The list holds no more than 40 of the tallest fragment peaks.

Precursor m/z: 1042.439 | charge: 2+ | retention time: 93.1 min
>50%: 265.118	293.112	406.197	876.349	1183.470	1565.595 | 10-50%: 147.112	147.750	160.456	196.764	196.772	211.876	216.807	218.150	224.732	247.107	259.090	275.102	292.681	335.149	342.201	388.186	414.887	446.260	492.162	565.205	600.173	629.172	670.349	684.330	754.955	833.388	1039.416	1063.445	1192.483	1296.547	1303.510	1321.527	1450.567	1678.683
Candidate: EYLLDEEEDDEEEDLAK (high, 99%)
Modifications: none; Chemical formula: C87H130N18O41; Theoretical neutral mass: 2082.8641 Da; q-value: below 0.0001; Observed mass: 2082.863 Da; Stretches of unproven order: E1-Y2, D14-L15
Annotation: 147.112 (y1), 218.150 (y2), 259.090 (int(EE)), 265.118 (a2), 275.102 (b2-18), 293.112 (b2), 342.201 (int(LLD)), 388.186 (b3-18), 406.197 (b3), 446.260 (y4), 833.388 (y7), 1063.445 (y9), 1192.483 (y10), 1303.510 (y11-18), 1321.527 (y11), 1450.567 (y12), 1565.595 (y13), 1678.683 (y14)

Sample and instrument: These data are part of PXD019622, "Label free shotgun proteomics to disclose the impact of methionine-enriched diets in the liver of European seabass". Sample species: Dicentrarchus labrax. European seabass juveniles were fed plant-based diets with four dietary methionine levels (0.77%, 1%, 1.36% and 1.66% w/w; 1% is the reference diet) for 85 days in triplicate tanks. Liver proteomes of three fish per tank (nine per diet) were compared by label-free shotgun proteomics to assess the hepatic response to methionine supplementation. The sample was digested using trypsin. Spectra from Q Exactive.